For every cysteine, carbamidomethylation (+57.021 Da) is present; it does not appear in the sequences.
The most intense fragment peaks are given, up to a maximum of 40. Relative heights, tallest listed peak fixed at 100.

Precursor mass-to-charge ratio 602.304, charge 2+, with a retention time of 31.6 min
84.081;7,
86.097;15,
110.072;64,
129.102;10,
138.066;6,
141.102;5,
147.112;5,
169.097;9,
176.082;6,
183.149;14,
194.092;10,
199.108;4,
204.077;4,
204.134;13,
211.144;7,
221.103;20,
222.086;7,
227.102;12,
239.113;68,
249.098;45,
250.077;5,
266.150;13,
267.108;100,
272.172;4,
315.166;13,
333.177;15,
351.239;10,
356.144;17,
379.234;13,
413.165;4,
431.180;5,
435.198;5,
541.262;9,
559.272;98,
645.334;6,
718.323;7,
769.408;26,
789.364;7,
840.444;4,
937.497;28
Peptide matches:
#1 HEPAPIPEEGK [confident]
Molecular formula: C53H82N14O18
Intensity explained: 88%
Observed mass: 1202.593 Da
Fragment ions: {"b2": 267.108, "y5": 559.272, "a2": 239.113, "imm H": 110.072, "b2-H2O": 249.098, "y9": 937.497, "y7": 769.408, "int PEE": 356.144, "imm L/I": 86.097, "y3": 333.177, "int PI-CO": 183.149, "int PAP": 266.150, "y2": 204.134, "int PAPI": 379.234, "y3-H2O": 315.166, "int EP": 227.102, "y1-H2O": 129.102, "y5-H2O": 541.262, "int PA": 169.097, "int PI": 211.144, "imm K-NH3": 84.081, "b6": 645.334, "b4": 435.198, "int PA-CO": 141.102, "y1": 147.112, "int EP-CO": 199.108, "y8": 840.444, "int PEEG": 413.165}

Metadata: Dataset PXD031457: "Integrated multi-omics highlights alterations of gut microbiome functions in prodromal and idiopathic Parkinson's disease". Sample details: organism: human gut metagenome; material: feces. For digestion, trypsin was used. Note that the instrument was Q Exactive HF.